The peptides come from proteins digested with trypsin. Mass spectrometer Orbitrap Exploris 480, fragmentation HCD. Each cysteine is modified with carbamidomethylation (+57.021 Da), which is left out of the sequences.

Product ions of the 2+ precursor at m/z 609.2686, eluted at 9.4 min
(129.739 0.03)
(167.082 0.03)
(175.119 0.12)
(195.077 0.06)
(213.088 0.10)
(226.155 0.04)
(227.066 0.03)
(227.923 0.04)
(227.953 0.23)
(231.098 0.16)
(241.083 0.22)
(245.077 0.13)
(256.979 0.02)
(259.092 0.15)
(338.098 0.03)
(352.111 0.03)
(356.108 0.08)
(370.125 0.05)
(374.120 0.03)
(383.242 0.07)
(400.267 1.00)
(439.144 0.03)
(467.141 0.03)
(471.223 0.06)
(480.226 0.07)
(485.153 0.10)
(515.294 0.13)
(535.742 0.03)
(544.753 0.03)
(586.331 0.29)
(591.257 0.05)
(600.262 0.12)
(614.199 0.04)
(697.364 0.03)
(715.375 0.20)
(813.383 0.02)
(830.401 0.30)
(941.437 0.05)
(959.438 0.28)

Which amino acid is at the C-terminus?
The residue is arginine (R).

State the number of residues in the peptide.
The peptide has 10 residues.

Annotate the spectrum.
y1 175.119 | y3 400.267 | y4 515.294 | y5 586.331 | y6 715.375 | y7 830.401 | y8 959.438 | y8++ 480.226 | y9++ 544.753 | b2 259.092 | y3-NH3 383.242 | y6-H2O 697.364 | y8-H2O 941.437 | y8-H2O++ 471.223 | y9-H2O++ 535.742 | b2-H2O 241.083 | b3-H2O 370.125 | b4-H2O 485.153 | b5-H2O 614.199 | a2 231.098 | p-H2O++ 600.262 | int DP 213.088 | int PK 226.155 | int ED-H2O 227.066 | int ED 245.077 | int EED-H2O 356.108 | int EED 374.120

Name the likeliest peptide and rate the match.
EEEDEADPKR
Match probability: 0.99
Lower-ranked matches: none

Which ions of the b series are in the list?
b2.